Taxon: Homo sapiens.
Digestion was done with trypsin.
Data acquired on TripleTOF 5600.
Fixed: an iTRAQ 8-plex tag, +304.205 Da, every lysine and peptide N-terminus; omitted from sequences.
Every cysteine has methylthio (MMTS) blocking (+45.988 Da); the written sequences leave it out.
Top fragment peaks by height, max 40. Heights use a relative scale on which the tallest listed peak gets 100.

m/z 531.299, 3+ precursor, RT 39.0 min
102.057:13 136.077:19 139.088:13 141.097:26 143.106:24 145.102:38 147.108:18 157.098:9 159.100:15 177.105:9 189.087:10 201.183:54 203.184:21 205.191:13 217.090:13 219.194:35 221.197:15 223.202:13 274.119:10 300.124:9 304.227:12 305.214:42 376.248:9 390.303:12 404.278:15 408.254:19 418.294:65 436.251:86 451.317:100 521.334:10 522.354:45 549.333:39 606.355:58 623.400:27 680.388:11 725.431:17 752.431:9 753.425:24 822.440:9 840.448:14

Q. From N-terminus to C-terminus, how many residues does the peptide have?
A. Number of residues: 9.

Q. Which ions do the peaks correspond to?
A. 451.317 y1, 522.354 y2, 623.400 y3, 752.431 y4, 436.251 b1, 549.333 b2, 606.355 b3, 753.425 b4, 840.448 b5, 822.440 b5-H2O, 408.254 a1, 521.334 a2, 725.431 a4, 305.214 cleaved tag

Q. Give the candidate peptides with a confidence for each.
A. MIGFSETAK [probable, 90%]

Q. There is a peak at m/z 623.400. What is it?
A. m/z 623.400 is labelled y3, which refers to the last 3 residues (TAK), charge 1+.

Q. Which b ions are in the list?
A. b1, b2, b3, b4 and b5.

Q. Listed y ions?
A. y1, y2, y3 and y4.

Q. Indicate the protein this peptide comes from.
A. Vesicle-fusing ATPase (NSF, P46459), residues 573 to 581.